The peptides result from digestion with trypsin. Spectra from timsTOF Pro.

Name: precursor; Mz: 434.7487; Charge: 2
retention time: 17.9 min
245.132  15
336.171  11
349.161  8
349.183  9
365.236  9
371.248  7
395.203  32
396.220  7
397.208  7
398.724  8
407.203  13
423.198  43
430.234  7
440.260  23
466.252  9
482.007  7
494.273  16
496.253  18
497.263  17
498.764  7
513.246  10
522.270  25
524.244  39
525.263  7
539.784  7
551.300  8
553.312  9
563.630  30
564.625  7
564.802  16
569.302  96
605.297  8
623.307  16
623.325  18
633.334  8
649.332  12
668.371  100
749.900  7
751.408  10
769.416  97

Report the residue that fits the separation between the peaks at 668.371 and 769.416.
The match is threonine (T): gap 101.045, residue mass 101.048.

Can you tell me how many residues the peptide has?
Residue count: 8.

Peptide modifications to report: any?
Nope.

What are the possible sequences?
VTVEGHVK
P(correct): 0.99
Alternative assignments: none

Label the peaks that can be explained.
423.198  internal-VEGH
440.260  y4
569.302  y5
605.297  b6-H2O
623.307  b6
668.371  y6
751.408  y7-H2O
769.416  y7

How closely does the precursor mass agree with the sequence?
By calculation the m/z is 434.7480, which means an error of +1.6 ppm.

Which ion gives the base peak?
m/z 668.371 is assigned as y6, that is, the last 6 residues (VEGHVK), charge 1+.

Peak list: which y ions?
y4, y5, y6 and y7.